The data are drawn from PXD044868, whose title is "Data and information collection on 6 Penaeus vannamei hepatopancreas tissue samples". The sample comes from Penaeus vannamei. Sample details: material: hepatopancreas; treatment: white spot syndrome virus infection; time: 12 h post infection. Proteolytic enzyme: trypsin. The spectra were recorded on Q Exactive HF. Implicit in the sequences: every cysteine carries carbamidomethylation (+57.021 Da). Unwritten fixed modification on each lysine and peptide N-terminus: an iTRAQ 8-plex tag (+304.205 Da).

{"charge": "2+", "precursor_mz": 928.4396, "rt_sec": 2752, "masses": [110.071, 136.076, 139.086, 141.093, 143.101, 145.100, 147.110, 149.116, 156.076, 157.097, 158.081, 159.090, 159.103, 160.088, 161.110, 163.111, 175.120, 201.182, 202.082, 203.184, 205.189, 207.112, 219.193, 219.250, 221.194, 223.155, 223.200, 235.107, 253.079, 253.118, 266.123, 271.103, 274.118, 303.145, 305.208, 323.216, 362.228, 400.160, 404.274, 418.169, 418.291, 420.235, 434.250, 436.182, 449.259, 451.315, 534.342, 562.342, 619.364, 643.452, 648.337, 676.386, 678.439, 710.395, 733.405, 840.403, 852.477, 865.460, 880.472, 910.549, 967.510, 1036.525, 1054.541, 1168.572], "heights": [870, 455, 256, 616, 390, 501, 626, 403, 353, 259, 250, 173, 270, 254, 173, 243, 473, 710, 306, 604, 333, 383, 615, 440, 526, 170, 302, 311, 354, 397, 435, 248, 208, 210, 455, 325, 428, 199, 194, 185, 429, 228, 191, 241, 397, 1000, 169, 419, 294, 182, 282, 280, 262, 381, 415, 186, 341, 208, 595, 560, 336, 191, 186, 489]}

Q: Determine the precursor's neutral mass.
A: That works out to 1854.865 Da: (m/z − 1.00728) × 2.

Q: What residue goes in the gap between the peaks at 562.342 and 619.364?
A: A residue mass of 57.021, that of glycine (G), matches the observed gap of 57.022.

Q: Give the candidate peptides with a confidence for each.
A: GSLGGGFSSGGFSGGSFS (very high)

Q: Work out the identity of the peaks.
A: 253.118: y2, 362.228: b1, 449.259: b2, 562.342: b3, 619.364: b4, 676.386: b5, 733.405: b6, 880.472: b7, 967.510: b8, 1054.541: b9, 1168.572: b11, 235.107: y2-H2O, 436.182: y5-H2O, 1036.525: b9-H2O, 534.342: a3, 852.477: a7, 202.082: internal SGG, 305.208: tag ion

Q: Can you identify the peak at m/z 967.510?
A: m/z 967.510 represents b8, namely the first 8 residues (GSLGGGFS), charge 1+.

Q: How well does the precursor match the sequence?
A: The theoretical m/z is 928.4418, which gives an error of -2.4 ppm.

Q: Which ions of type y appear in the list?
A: y2.

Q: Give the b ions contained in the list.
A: b1, b2, b3, b4, b5, b6, b7, b8, b9 and b11.